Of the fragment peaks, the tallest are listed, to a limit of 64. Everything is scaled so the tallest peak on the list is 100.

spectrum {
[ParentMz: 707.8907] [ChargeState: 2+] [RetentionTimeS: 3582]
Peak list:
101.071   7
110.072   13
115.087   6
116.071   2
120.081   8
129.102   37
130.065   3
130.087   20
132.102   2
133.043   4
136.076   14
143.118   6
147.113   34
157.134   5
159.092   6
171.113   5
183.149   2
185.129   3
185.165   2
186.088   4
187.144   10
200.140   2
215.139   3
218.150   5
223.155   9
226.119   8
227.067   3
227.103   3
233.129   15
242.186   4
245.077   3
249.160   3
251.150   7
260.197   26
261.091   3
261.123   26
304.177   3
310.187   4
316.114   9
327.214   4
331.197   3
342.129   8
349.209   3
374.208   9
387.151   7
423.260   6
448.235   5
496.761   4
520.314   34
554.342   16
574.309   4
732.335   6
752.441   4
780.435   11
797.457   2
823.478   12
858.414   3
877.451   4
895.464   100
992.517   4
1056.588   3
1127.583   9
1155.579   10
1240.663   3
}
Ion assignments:
| m/z | ion |
|---|---|
| 147.11 | y_1 |
| 260.20 | y_2 |
| 423.26 | y_3 |
| 520.31 | y_4 |
| 171.11 | b_2 |
| 327.21 | b_3 |
| 554.34 | b_5 |
| 780.44 | b_7 |
| 895.46 | b_8 |
| 448.24 | b_8²⁺ |
| 992.52 | b_9 |
| 496.76 | b_9²⁺ |
| 1155.58 | b_10 |
| 129.10 | y_1-H2O |
| 130.09 | y_1-NH3 |
| 242.19 | y_2-H2O |
| 310.19 | b_3-NH3 |
| 877.45 | b_8-H2O |
| 143.12 | a_2 |
| 752.44 | a_7 |
| 1127.58 | a_10 |
| 227.07 | internal ED-H2O |
| 227.10 | internal PE |
| 233.13 | internal PY-CO |
| 245.08 | internal ED |
| 261.12 | internal PY |
| 342.13 | internal PED |
| 374.21 | internal PYL |
| 136.08 | Y immonium |
ID: AVRLNPEDPYLK, confident, 99%
Chemical formula: C64H103N17O19; Protein match: Antiviral innate immune response effector IFIT1 (Ifit1, Q64282); Protein positions: 200-211; Taxon: Mus musculus; Order taken from the database: A1-V2, L4-N5, P6-E7

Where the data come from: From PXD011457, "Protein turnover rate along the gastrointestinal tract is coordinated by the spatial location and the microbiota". Organism: Mus musculus. Experimental condition: fraction: SAX fraction pH 11. Digestion was done with trypsin. Precursor fragmentation: HCD.